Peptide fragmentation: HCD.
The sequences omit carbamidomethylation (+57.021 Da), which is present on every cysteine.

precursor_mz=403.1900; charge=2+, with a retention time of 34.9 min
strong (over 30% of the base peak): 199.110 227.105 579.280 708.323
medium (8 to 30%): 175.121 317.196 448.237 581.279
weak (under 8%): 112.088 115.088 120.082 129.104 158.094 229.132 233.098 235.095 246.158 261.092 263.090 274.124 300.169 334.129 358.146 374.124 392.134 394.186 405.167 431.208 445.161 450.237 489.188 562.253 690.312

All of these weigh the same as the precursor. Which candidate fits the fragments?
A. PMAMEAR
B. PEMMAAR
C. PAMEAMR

B

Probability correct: 99%
Fragment assignments: y1 = 175.12, y2 = 246.16, y3 = 317.20, y4 = 448.24, y5 = 579.28, y6 = 708.32, b2 = 227.11, b3 = 358.15, b4 = 489.19, y1-NH3 = 158.09, y2-NH3 = 229.13, y3-NH3 = 300.17, y4-NH3 = 431.21, y5-NH3 = 562.25, y6-H2O = 690.31, a2 = 199.11, precursor-H2O++ = 394.19, int EM-CO = 233.10, int MM-CO = 235.10, int EM = 261.09, int MM = 263.09, int MAA = 274.12, int MMA = 334.13, int EMM-H2O = 374.12, int EMM = 392.13, int MMAA = 405.17, Imm-R-NH3 = 112.09